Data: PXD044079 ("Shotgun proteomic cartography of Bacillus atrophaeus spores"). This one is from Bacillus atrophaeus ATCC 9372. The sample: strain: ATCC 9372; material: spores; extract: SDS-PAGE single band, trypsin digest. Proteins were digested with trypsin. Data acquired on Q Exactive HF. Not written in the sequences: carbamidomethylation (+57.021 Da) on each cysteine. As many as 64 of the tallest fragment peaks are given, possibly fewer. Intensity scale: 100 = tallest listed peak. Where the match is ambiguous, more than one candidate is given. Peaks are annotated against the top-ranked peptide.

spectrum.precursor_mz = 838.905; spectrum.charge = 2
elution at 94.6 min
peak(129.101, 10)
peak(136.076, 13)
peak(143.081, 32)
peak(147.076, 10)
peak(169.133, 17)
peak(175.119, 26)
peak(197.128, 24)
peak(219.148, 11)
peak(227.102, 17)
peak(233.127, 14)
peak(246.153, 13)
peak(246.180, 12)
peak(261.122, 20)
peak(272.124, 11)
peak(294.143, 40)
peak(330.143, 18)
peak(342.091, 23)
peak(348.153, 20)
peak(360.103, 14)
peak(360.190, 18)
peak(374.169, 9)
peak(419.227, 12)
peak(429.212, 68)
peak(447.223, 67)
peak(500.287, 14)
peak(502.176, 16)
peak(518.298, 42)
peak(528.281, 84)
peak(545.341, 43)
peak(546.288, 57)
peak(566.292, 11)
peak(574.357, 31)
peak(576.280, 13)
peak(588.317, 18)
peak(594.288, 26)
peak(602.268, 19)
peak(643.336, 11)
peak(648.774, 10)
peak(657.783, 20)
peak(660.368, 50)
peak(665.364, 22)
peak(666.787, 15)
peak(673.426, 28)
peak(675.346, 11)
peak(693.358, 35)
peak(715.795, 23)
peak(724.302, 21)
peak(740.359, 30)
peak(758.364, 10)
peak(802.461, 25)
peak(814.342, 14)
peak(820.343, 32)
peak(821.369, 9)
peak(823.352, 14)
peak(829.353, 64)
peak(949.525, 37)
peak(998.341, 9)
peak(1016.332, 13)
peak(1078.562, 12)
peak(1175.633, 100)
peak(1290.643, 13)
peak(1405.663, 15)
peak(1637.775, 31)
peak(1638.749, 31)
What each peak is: {"246.180": "y2 +VK", "574.357": "y5 +SLQ", "673.426": "y6 +V", "802.461": "y7 +E", "949.525": "y8 +F", "1078.562": "y9 +E", "1175.633": "y10 +P", "588.317": "y10++", "1290.643": "y11 +D", "1405.663": "y12 +D", "143.081": "b2 +AA", "272.124": "b3 +E", "502.176": "b5 +DD", "129.101": "y1-H2O", "342.091": "internal EDD-H2O", "360.103": "internal EDD", "374.169": "internal PEF"}
Peptide call: AAEDDPEFEVSLQVK, high, 99%
Formula: C73H113N17O28
Cleavages seen: 10 of 14
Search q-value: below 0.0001
Order taken from the database: S11-Q13, V14-K15